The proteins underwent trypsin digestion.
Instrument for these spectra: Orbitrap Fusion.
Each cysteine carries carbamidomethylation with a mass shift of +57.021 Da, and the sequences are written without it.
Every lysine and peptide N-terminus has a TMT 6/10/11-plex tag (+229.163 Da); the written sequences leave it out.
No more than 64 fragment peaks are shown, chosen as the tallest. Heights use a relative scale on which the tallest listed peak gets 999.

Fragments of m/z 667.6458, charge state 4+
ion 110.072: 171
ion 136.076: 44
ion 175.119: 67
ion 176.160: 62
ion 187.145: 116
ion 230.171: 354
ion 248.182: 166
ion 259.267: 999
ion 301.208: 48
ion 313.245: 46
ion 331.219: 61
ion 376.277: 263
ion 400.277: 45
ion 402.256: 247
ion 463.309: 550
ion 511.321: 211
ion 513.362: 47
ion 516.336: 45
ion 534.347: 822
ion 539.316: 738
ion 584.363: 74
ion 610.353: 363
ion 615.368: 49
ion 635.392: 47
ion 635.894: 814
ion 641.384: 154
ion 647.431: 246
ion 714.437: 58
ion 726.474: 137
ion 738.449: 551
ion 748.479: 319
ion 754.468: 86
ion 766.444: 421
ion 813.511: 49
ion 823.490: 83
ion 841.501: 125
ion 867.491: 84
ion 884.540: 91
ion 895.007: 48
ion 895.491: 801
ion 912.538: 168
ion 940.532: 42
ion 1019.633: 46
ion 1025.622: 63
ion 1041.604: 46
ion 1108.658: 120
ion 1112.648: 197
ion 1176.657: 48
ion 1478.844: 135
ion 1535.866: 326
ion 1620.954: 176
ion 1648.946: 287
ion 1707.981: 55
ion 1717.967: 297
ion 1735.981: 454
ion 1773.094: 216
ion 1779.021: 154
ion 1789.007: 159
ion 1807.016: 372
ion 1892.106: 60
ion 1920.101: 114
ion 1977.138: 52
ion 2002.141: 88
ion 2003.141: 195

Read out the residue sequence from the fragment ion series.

Given a precursor m/z of 667.6458 and a charge of 4+, the neutral mass equals 2666.554 Da.

Reading from the C-terminal end, the y series starts at water plus a proton (19.018):
y1 376.277: +357.259 = K(+229.16)
y2 463.309: +87.032 = S
y3 534.347: +71.038 = A
y4 647.431: +113.084 = L/I
y5 748.479: +101.048 = T
y ion 1019.633: +271.154 = a stretch that the mass alone does not identify
y ion 1773.094: +753.461 = a stretch that the mass alone does not identify
The gap from the last y ion to the whole peptide (MH+) is 894.47, which corresponds to a stretch that the mass alone does not identify

b ladder from the N-terminus, baseline proton = 1.007:
b1 331.219: +330.212 = T with the terminal +229.16
b2 402.256: +71.037 = A
b3 539.316: +137.060 = H
b4 610.353: +71.037 = A
b ion 766.444: +156.091 = a gap consistent with R, or G + V
b ion 895.491: +129.047 = E
b ion 1478.844: +583.353 = a stretch that the mass alone does not identify
b ion 1535.866: +57.022 = G
b ion 1648.946: +113.080 = L/I
b ion 1735.981: +87.035 = S
b ion 1807.016: +71.035 = A
b ion 1920.101: +113.085 = L/I

What the steps support is TAHA[gap 156.091]E[gap 583.353]GLSALTLASK; they leave the rest open. L is written for L/I.

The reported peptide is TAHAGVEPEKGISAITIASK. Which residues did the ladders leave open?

Gap 156.091 -> GV (156.090)
Gap 583.353 -> PEK[+229.1629] (583.353)
Total: 2666.558 Da calculated, 2666.554 Da from the precursor.

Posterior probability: 99%
Peak labels:
ion	m/z
imm(H)	110.072
cleaved tag	230.171
b1	331.219
y1	376.277
b2	402.256
y2	463.309
a3	511.321
y11^3+	516.336
y3	534.347
b3	539.316
internal PEK	584.363
b4	610.353
internal PEKG	641.384
y4	647.431
a6	738.449
y5	748.479
internal PEKGI	754.468
b6	766.444
internal PEKGIS	841.501
a7	867.491
b14-H2O^2+	895.007
b7	895.491
y8	1019.633
b10	1478.844
b11	1535.866
a12	1620.954
b12	1648.946
a13	1707.981
b13-H2O	1717.967
b13	1735.981
y13	1773.094
a14	1779.021
b14-H2O	1789.007
b14	1807.016
a15	1892.106
b15	1920.101
b16-H2O	2003.141